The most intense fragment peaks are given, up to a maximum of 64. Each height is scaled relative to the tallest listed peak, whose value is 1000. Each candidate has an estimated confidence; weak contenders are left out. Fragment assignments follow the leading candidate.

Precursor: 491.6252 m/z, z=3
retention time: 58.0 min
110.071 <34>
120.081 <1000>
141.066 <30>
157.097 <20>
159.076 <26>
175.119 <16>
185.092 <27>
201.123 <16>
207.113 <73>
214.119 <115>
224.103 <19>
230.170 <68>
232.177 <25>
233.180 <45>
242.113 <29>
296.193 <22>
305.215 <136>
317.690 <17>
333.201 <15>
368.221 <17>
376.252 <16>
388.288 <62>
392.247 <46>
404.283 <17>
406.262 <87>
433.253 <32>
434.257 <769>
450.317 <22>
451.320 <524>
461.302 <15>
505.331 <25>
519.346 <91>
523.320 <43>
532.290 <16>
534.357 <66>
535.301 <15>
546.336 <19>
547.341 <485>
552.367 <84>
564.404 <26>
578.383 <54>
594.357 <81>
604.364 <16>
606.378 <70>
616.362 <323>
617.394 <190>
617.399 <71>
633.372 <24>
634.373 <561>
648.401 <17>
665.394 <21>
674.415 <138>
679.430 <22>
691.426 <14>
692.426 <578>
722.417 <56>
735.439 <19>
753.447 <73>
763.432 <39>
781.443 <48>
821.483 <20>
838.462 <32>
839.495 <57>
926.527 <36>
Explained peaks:
y1	451.320
y2	552.367
y4	692.426
y5	839.495
y6	926.527
b1	434.257
b2	547.341
b3	634.373
b4	781.443
b5	838.462
y2-H2O	534.357
y3-H2O	617.394
y4-H2O	674.415
y5-H2O	821.483
b3-H2O	616.362
b4-H2O	763.432
a1	406.262
a2	519.346
a3	606.378
a4	753.447
int. GT[Dehydrated]	141.066
int. T[Dehydrated]T-CO	157.097
int. T[Dehydrated]T	185.092
int. IS	201.123
int. GT[Dehydrated]T-H2O	224.103
int. GT[Dehydrated]T	242.113
imm(F)	120.081
tag ion	305.215
Best candidate: [TMTpro]-EISFGT[Dehydrated]TK[TMTpro]
Est. probability: 80%
Next best: [TMTpro]-EISFGTT[Dehydrated]K[TMTpro] (confidence 10%)
The doubt is over which residue is modified.
Protein match: T-complex protein 1 subunit epsilon (Cct5, Q68FQ0); Residues: 361-368; Precursor neutral mass: 1471.854 Da

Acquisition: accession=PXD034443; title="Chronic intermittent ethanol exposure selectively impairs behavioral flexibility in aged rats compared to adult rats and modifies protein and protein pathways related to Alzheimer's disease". Species: Rattus norvegicus. Sample conditions: material: hippocampus; time: aged (70 weeks old at start); tmt mix: ethanol gavage and water gavage rats; fraction: 8. Peptides were produced with trypsin as the protease. Instrument | Q Exactive HF.